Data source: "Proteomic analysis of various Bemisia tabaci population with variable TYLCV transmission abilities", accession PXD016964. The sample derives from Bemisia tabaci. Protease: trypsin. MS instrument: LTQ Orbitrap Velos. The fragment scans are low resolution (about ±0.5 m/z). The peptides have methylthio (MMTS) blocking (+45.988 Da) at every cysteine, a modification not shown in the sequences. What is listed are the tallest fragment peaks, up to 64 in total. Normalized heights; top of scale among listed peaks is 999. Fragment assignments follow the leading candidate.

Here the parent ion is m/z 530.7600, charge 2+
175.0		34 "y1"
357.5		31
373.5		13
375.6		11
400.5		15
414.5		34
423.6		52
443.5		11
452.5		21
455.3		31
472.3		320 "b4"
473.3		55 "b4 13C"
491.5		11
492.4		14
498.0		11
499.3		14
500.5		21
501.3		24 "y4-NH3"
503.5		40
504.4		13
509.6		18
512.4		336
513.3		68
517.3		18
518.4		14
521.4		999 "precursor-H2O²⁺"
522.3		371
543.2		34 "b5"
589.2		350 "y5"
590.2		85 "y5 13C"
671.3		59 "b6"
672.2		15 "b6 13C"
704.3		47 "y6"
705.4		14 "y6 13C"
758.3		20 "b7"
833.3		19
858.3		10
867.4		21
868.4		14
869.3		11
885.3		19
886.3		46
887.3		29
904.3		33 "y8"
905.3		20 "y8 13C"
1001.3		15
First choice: RAEDAQSQR
ID confidence: high
Close rivals: none found
Elemental formula: C40H69N17O17; Matched intensity: 61%; Bonds covered: 7 of 8; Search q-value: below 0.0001; From protein: Synapsin ATP-binding domain-containing protein (BEMITA_LOCUS1902, A0A9P0EZH1); Position in protein: 137-145; Taxon: Bemisia tabaci; Neutral mass: 1059.505 Da